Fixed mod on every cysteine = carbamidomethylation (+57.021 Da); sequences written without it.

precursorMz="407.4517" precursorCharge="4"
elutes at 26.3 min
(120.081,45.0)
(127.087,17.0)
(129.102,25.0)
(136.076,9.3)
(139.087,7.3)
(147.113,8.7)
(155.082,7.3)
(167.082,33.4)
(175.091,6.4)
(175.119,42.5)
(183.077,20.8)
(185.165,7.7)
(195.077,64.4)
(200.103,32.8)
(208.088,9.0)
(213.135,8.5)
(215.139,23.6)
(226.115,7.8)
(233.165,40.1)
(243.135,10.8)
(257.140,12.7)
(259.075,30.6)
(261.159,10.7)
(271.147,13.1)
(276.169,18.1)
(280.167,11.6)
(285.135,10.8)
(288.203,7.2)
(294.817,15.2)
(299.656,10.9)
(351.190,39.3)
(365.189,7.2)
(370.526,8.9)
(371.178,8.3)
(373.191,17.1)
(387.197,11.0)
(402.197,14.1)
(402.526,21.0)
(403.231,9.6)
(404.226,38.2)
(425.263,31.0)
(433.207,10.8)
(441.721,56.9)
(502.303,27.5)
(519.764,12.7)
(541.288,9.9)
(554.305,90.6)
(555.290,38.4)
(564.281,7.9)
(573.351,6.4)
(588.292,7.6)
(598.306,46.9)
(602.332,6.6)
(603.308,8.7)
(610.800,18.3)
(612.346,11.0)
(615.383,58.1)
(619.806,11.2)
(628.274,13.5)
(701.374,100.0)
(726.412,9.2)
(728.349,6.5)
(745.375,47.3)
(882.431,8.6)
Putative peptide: QM(ox)LEAGVHFGHQTR (high)
Calculated monoisotopic mass: 1625.7733 Da | Precursor error: +2.7 ppm | Share of listed intensity explained: 42% | Cleavages seen: 10 of 13 | Neutral mass: 1625.778 Da | Stretches of unproven order: Q1-L3, G6-V7
Annotation:
- 175.12: y1+
- 276.17: y2+
- 404.23: y3+
- 541.29: y4+
- 271.15: y4++
- 598.31: y5+
- 299.66: y5++
- 745.38: y6+
- 373.19: y6++
- 441.72: y7++
- 294.82: y7+++
- 519.76: y9++
- 555.29: y10++
- 370.53: y10+++
- 619.81: y11++
- 387.20: y3-NH3+
- 728.35: y6-NH3+
- 433.21: y7-NH3++
- 610.80: y11-H2O++
- 259.08: b2-NH3+
- 371.18: b3-H2O+
- 628.27: b6-H2O+
- 215.14: int(LE-CO)
- 243.14: int(LE)
- 257.14: int(HF-CO)
- 285.14: int(HF)
- 120.08: immonium F

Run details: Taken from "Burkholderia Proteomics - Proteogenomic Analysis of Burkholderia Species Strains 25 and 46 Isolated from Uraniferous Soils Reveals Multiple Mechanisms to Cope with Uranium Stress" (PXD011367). The sample was taken from Burkholderia sp. H5.7(2011). Protease: trypsin. MS used: Q Exactive.